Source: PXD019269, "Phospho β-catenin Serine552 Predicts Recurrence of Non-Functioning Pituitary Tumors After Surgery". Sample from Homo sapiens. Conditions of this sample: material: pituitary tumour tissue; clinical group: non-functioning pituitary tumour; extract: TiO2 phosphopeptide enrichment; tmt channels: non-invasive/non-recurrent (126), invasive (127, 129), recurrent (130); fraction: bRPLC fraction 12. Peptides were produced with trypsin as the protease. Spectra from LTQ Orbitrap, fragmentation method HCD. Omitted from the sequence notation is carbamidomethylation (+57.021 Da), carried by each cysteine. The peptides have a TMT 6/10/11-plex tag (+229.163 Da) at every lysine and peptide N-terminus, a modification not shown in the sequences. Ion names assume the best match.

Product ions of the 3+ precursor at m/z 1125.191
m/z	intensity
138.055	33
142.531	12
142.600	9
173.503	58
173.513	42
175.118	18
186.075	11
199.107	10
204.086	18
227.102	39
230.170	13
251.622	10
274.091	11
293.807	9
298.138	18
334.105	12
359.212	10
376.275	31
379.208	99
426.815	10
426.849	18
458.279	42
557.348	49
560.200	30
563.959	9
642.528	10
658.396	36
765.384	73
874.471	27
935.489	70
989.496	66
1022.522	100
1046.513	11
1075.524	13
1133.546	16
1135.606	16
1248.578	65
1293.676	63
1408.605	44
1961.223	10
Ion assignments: y1 (175.118), y3 (379.208), y7 (765.384), y9 (935.489), y10 (1022.522), y11 (1135.606), y13 (1293.676), b1 (359.212), b2 (458.279), b3 (557.348), b4 (658.396), b6 (874.471), b7 (989.496), b8 (1046.513), b9 (1133.546), b10 (1248.578), b11 (1408.605), int PE-28 (199.107), int PE (227.102), int PEA (298.138), int AM[Oxidation]D (334.105), int PEAM[Oxidation]D (560.200), whole tag (230.170)
Top hit: EVVTSEDGSDCPEAM[Oxidation]DLGTLSGIGTLDGFR (confidence 99%)
Mods: oxidation on M15 | Elemental formula: C137[13C]4H226N35[15N]O55S2 | Explained intensity: 75% | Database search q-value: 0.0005 | Protein match: Fibrinogen alpha chain (FGA, P02671) | Residues: 481-510 | Measured neutral mass: 3372.551 Da | Residues the ladder does not order: S5-E6, P12-L17, G18-T19, G22-I23, G24-D27, G28-F29